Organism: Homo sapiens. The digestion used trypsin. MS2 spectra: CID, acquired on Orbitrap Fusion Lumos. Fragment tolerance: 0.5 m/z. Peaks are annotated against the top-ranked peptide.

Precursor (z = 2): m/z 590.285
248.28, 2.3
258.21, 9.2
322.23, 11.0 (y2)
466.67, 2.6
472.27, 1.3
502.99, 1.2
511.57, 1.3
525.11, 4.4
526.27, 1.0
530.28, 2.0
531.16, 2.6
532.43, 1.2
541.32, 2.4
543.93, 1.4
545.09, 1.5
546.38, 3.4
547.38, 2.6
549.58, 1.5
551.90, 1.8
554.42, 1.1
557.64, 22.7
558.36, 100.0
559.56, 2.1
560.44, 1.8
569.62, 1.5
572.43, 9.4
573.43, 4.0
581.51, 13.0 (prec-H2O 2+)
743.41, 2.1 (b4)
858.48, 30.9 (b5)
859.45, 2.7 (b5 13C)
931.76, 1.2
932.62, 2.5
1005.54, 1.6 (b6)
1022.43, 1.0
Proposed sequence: (tmt)-QQQEDM(ox)R 0.90
Modifications: a TMT 6/10/11-plex tag on the N-terminus and oxidation on M6; Formula: C43[13C]4H79N14[15N]O18S; Monoisotopic mass: 1178.5553 Da; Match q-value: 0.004; Protein: Protein PALS1 (PALS1, Q8N3R9); Organism: Homo sapiens; Measured neutral mass: 1178.555 Da; Residues the ladder does not order: Q1-E4